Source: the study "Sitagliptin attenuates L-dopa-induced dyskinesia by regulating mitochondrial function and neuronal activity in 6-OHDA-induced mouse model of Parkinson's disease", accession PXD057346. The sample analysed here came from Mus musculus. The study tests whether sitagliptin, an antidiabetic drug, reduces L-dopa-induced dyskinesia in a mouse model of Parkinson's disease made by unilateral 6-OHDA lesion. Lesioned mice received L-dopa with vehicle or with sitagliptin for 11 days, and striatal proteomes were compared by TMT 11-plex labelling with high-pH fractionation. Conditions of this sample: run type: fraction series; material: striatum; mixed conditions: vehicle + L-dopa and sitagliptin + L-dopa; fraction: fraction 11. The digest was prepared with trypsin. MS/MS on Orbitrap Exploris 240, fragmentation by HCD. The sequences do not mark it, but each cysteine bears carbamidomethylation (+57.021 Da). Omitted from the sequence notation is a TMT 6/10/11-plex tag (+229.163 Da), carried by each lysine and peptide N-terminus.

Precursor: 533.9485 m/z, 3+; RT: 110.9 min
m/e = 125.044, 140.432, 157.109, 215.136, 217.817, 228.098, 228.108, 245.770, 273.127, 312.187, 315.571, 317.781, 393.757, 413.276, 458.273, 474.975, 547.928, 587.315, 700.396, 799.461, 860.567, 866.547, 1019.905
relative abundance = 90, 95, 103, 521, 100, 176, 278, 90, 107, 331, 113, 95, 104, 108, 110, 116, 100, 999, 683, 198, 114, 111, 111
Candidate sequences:
- DLEIVLCSEPPV: 99%
Elemental formula: C68[13C]4H119N14[15N]O23S
Calculated mass: 1598.8429 Da
Residues whose order the peaks leave open: D1-L2, L6-E9, P11-V12
Marked peaks: 587.315 -> b3, 700.396 -> b4, 215.136 -> y2, 312.187 -> y3, 799.461 -> b5, 458.273 -> b2